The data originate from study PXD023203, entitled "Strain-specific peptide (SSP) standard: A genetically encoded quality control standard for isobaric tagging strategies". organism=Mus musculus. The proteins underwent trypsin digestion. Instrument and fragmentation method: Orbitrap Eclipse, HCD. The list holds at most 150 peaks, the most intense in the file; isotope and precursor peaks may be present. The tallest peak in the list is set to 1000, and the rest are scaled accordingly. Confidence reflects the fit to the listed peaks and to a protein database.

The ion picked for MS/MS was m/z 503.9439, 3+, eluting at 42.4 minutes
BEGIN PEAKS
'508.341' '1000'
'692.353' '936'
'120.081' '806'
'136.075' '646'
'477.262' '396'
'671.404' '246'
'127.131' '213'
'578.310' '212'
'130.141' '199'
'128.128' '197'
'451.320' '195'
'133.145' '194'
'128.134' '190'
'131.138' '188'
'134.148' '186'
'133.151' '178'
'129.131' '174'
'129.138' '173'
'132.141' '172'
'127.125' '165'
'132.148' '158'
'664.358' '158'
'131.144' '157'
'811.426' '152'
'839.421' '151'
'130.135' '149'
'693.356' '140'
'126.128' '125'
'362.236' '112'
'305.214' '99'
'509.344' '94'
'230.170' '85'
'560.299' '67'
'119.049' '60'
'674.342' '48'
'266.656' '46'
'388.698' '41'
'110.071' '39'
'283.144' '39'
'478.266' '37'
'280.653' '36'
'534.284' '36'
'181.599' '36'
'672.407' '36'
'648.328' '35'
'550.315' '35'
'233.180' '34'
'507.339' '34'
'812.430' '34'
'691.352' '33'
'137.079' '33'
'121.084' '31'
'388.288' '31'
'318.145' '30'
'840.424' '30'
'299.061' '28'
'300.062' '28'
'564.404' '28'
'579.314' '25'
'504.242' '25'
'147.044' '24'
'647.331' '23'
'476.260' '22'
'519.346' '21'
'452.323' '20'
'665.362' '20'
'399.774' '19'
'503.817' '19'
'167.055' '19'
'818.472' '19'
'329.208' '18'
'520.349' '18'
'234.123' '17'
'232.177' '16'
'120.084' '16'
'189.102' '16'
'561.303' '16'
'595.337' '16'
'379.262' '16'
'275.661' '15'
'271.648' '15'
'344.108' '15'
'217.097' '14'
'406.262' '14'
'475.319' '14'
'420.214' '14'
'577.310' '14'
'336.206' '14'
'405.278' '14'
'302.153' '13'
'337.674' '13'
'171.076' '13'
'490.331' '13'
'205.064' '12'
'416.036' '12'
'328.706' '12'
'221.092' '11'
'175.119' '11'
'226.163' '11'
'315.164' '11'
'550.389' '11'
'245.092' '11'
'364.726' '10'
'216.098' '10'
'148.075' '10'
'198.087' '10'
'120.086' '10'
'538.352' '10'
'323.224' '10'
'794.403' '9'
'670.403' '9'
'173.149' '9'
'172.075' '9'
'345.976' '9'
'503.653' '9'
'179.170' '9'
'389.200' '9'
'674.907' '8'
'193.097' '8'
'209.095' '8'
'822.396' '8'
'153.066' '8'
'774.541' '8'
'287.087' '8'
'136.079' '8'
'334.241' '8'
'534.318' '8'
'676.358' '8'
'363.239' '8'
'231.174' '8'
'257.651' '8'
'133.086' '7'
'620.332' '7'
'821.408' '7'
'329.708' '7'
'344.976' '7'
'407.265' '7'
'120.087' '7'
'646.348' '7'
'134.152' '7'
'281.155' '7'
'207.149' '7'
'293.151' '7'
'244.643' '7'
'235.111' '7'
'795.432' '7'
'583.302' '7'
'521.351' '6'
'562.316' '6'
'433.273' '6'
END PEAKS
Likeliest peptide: (tmtpro)-GDTNFYGK(tmtpro) [near certain]
Modified residues: a TMTpro tag on the N-terminus and a TMTpro tag on K8 | Formula: C56[13C]14H106N12[15N]4O20 | Calculated mass: 1508.8120 Da | Precursor mass error: -1.4 ppm | Explained intensity: 84% | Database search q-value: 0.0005 | Neutral mass: 1508.810 Da
Interpreted peaks:
imm(F)	120.081
tag reporter	126.128
tag reporter	127.125
tag reporter	127.131
tag reporter	128.128
tag reporter	128.134
tag reporter	129.131
tag reporter	129.138
tag reporter	130.135
tag reporter	130.141
tag reporter	131.138
tag reporter	131.144
tag reporter	132.141
tag reporter	132.148
tag reporter	133.145
tag reporter	133.151
tag reporter	134.148
tag reporter	134.152
imm(Y)	136.075
imm(Y) isotope	137.079
internal-YG-CO	193.097
internal-TN-H2O	198.087
internal-TN	216.098
internal-YG	221.092
y1++	226.163
intact tag	305.214
a1	334.241
y3++	336.206
b1	362.236
b1 isotope	363.239
y1	451.320
y1 isotope	452.323
b2	477.262
b2 isotope	478.266
y2-H2O	490.331
y2	508.341
y2 isotope	509.344
a3	550.315
b3-H2O	560.299
b3-H2O isotope	561.303
b3	578.310
b3 isotope	579.314
a4	664.358
a4 isotope	665.362
y3	671.404
y3 isotope	672.407
b4-H2O	674.342
b4	692.353
b4 isotope	693.356
a5	811.426
a5 isotope	812.430
y4	818.472
b5-H2O	821.408
b5-NH3	822.396
b5	839.421
b5 isotope	840.424